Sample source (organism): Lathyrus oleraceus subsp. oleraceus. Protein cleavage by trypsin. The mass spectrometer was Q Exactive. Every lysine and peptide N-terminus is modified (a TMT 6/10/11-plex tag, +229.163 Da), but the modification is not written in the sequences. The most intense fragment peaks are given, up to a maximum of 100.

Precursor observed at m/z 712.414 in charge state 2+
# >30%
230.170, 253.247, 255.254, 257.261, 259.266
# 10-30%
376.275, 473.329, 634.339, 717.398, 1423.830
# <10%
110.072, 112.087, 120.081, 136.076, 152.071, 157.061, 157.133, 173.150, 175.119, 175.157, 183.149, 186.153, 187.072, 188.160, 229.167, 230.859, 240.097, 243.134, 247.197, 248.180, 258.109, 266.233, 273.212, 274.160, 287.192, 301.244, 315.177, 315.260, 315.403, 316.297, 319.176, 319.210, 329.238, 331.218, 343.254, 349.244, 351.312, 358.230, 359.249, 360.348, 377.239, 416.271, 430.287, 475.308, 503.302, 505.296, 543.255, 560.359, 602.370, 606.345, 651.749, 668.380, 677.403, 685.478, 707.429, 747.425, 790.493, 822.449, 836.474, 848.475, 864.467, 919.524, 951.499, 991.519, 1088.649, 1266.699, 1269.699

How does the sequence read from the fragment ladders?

The 2+ precursor ion, m/z 712.414, has neutral mass 1422.813 Da.

In the y series, reading runs from the C-terminus and begins at water plus a proton (19.018):
y1 376.275: +357.257 = K(+229.16)
y2 473.329: +97.054 = P
y3 560.359: +87.030 = S
y4 707.429: +147.070 = F
y5 822.449: +115.020 = D
From the final y ion to the full peptide (MH+): 601.37 = a stretch that the mass alone does not identify

b series (read from the N-terminus; start 1.007, a proton):
b1 329.238: +328.231 = V with the terminal +229.16
b2 416.271: +87.033 = S
b3 503.302: +87.031 = S
b4 602.370: +99.068 = V
b5 717.398: +115.028 = D
b6 864.467: +147.069 = F
b7 951.499: +87.032 = S
The gap from the last b ion to the whole peptide (MH+, less water) is 454.31, which corresponds to perhaps K(+229.16) + P (order unknown)

The matching sequence is VSSVDFSPK, which has a calculated mass of 1422.812 Da.

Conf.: almost certain
Interpreted peaks:
whole tag: 230.170
y2: 473.329
b5: 717.398
y1: 376.275
b1: 329.238
a1: 301.244
F immonium: 120.081
y3: 560.359
y4: 707.429
b3: 503.302
b6: 864.467
b7: 951.499
y5: 822.449
b2: 416.271
a6: 836.474
a3: 475.308
y1-NH3: 359.249
b4: 602.370